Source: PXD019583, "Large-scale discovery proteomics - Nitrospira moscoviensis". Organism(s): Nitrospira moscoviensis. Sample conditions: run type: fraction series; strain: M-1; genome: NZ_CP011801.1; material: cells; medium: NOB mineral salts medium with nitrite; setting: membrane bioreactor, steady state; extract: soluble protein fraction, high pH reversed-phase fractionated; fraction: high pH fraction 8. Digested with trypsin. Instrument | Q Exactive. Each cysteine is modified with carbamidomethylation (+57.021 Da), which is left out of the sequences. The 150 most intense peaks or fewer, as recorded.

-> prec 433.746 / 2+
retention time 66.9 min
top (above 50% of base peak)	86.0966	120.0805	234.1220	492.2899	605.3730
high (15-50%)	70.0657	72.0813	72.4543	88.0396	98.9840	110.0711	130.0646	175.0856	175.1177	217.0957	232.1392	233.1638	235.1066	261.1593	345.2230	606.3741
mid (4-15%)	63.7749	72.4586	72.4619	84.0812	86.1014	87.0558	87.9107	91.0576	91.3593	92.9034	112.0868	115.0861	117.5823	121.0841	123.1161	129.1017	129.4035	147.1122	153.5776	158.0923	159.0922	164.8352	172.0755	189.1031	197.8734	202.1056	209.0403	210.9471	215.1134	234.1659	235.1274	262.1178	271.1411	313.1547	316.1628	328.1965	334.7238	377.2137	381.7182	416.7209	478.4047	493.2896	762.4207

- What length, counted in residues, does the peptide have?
  Length: 7 residues.

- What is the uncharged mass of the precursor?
  865.477 Da, where the mass equals 2 times (m/z − 1.00728).

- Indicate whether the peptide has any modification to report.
  No reportable modification.

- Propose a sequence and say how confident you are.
  #1 NFLFLGR: 99%

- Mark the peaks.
  y_1 at 175.1177 | y_2 at 232.1392 | y_3 at 345.2230 | y_4 at 492.2899 | y_5 at 605.3730 | b_2 at 262.1178 | y_1-NH3 at 158.0923 | y_2-NH3 at 215.1134 | y_3-NH3 at 328.1965 | a_1 at 87.0558 | a_2 at 234.1220 | internal FL-CO at 233.1638 | internal FL at 261.1593 | imm. L/I at 86.0966 | imm. R-NH3 at 112.0868 | imm. F at 120.0805 | imm. F iso1 at 121.0841 | internal FL-CO iso1 at 234.1659 | a_2 iso1 at 235.1274 | y_4 iso1 at 493.2896 | y_5 iso1 at 606.3741